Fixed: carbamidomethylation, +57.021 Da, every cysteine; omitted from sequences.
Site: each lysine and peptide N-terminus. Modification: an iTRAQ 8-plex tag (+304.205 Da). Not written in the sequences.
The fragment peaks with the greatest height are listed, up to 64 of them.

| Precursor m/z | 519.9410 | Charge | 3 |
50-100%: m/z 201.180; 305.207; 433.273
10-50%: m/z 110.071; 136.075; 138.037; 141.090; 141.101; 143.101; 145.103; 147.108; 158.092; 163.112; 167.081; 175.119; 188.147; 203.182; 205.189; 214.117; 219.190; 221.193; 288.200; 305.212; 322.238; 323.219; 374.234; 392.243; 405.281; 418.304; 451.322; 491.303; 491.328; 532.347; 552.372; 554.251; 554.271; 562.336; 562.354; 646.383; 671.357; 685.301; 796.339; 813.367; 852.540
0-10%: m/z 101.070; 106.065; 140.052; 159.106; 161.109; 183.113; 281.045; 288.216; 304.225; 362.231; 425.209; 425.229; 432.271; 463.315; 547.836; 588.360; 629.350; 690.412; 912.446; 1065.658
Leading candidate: QVNVQMEYSR
Match confidence: 99%
Alternative assignments: none close
PTMs: only the fixed ones
Calculated mass: 1556.7924 Da
Precursor error: +5.6 ppm
Explained intensity: 33%
Bonds covered: 8 of 9
Residues the ladder does not order: Y8-S9
Annotated peaks:
ion	m/z
immonium Q	101.070
immonium Y	136.075
y1-NH3+	158.092
y1+	175.119
intact tag	305.212
a1+	405.281
y3+	425.209
b1+	433.273
b2+	532.347
y4+	554.251
y9-H2O++	554.271
b3-NH3+	629.350
b3+	646.383
y5+	685.301
y6-NH3+	796.339
y6+	813.367

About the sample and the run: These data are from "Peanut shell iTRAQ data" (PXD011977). Origin (species): Arachis hypogaea. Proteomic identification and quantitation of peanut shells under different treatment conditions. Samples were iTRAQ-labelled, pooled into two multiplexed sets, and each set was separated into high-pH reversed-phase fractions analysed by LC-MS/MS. The sample: run type: fraction series; material: shell; extract: high-pH reversed-phase peptide fraction; itraq channels: mixed treatment conditions. The sample was digested using trypsin. Spectra from TripleTOF 5600.